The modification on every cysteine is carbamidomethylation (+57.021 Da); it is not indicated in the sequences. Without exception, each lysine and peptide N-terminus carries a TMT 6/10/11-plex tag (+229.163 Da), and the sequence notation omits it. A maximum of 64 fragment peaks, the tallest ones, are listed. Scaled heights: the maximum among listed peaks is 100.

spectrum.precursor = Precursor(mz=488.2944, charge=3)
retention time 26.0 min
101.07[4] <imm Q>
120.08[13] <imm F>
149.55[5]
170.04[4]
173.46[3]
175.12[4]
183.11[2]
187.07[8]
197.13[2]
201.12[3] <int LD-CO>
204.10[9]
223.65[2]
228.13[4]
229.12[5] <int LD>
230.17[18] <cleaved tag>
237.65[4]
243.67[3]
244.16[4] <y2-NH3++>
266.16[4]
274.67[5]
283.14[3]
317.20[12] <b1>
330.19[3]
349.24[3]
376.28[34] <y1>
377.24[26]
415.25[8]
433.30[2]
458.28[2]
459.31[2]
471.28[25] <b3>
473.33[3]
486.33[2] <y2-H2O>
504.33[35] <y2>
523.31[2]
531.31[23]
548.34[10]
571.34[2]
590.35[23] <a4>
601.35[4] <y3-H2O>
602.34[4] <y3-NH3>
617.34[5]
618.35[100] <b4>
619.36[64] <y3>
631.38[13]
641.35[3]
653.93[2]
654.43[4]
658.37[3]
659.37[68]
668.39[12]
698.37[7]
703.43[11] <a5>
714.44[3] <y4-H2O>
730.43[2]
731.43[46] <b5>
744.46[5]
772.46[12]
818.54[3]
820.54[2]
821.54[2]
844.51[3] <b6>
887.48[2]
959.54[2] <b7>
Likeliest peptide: SPGFILDQK (confidence 99%)
Modified residues: only the fixed ones
Chemical formula: C62[13C]8H113N13[15N]2O18
Monoisotopic mass: 1461.8597 Da
Precursor error: +1.1 ppm
Intensity explained: 58%
Backbone bonds with an ion: 7 of 8
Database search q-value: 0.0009
Residues whose order the peaks leave open: P2-G3

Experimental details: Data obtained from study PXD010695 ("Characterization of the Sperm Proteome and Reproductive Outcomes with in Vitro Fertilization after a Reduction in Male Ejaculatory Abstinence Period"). Biological source: Homo sapiens. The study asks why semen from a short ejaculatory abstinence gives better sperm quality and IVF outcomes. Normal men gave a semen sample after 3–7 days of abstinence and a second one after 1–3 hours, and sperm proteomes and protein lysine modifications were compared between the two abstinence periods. Sample conditions: material: sperm from semen; clinical group: normal. The proteins had been digested by trypsin. Fragmentation was carried out by HCD, with Orbitrap Fusion as the instrument.